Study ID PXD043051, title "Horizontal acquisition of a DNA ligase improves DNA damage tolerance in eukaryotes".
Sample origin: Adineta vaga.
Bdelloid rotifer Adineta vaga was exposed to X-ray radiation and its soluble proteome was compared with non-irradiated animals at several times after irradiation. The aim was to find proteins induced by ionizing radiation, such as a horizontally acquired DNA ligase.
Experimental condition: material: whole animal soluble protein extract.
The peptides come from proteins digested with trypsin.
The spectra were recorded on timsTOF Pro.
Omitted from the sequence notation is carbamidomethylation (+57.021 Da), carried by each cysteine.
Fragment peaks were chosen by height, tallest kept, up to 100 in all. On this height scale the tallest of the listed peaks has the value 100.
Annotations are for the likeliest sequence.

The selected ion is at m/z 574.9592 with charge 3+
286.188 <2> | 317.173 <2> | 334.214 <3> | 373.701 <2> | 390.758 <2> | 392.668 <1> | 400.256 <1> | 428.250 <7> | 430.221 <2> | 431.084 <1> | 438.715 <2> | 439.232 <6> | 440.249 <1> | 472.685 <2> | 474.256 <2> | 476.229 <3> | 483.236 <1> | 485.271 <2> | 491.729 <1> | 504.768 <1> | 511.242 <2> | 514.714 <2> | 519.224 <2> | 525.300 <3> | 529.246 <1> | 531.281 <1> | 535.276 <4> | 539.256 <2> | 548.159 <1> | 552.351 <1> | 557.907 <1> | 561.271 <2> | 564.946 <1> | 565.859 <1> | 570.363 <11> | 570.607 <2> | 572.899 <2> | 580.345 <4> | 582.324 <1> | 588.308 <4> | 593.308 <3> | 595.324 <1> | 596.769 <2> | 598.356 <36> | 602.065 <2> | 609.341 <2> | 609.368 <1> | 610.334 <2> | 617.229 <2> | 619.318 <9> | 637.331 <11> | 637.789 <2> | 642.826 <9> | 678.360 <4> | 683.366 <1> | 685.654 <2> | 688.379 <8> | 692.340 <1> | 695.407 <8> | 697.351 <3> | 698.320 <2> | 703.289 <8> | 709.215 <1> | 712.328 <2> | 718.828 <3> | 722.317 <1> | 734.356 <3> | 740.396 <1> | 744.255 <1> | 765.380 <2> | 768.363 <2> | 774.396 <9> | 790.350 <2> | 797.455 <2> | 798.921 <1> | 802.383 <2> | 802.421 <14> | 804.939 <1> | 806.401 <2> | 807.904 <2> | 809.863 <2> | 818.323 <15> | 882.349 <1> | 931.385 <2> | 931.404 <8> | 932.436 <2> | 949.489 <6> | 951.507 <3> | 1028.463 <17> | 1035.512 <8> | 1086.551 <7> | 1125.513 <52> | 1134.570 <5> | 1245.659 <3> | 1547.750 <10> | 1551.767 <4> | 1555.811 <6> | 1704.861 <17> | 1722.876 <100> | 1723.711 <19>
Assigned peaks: y5 at 703.289; y6 +D at 818.323; y7 +L at 931.404; y8 +P at 1028.463; y9 +P at 1125.513; b4 at 428.250; b5 +G at 485.271; b6 +I at 598.356; b7 +P at 695.407; y13-NH3(2+) at 768.363; b6-H2O at 580.345; a4 at 400.256; a6 at 570.363
Possible peptides:
* GLKEGIPPLDDYYDK (0.99)
Mods: none
Theoretical neutral mass: 1721.8512 Da
Share of listed intensity explained: 31%
Bond coverage: 7 of 14
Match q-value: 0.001